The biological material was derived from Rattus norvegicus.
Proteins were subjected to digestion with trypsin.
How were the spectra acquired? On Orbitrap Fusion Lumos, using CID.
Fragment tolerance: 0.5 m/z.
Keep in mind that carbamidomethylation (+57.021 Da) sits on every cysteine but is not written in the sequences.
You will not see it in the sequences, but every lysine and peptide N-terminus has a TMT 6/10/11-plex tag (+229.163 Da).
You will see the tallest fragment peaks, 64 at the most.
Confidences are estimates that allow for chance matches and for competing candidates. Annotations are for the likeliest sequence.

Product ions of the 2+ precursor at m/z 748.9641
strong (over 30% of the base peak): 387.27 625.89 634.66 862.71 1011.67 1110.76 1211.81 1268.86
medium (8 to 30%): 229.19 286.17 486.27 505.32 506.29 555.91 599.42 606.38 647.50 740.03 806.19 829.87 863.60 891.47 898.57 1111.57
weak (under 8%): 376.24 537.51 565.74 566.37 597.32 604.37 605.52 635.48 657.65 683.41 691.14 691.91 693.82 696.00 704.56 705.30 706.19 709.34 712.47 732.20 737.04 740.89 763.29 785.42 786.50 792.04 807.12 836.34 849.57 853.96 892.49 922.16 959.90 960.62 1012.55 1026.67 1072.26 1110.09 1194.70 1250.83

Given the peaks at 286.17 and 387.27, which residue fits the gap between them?
The interval measures 101.10 and matches threonine (T), residue mass 101.05.

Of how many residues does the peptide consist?
13 residues long.

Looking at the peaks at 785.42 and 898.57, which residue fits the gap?
It works out to 113.15, which fits leucine or isoleucine (L/I) (residue mass 113.08).

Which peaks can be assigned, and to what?
y2: 229.19
y3: 286.17
y4: 387.27
y5: 486.27
b4-18: 597.32
y6: 599.42
y7: 712.47
parent-18^2: 740.03
b6: 785.42
b7: 898.57
b8: 1011.67
b8 isotope: 1012.55
y11: 1026.67
b9: 1110.76
b9 isotope: 1111.57
b10-17: 1194.70
b10: 1211.81
b11-18: 1250.83
b11: 1268.86

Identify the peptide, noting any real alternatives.
QLGSGLLLVTGPL
Estimated probability: 0.99